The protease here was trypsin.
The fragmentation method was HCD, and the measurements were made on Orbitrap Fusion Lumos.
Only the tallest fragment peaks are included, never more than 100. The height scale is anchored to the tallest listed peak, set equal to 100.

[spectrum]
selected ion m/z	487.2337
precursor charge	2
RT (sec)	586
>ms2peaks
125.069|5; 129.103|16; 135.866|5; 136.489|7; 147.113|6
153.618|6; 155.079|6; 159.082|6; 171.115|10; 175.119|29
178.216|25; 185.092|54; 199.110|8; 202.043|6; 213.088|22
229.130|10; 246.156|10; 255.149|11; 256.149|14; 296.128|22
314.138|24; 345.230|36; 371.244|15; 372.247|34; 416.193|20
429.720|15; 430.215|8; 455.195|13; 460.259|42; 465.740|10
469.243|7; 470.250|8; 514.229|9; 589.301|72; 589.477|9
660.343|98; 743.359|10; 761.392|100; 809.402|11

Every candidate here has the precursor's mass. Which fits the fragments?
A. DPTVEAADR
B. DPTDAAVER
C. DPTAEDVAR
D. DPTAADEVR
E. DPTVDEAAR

(C)
A count of matched b and y ions gives 6 for A, 6 for B, 10 for C, 7 for D and 7 for E.

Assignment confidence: 99%
Matched peaks: 175.119 y1; 246.156 y2; 345.230 y3; 460.259 y4; 589.301 y5; 660.343 y6; 761.392 y7; 429.720 y8++; 213.088 b2; 314.138 b3; 514.229 b5; 229.130 y2-NH3; 743.359 y7-H2O; 296.128 b3-H2O; 185.092 a2; 171.115 internal VA; 199.110 internal PT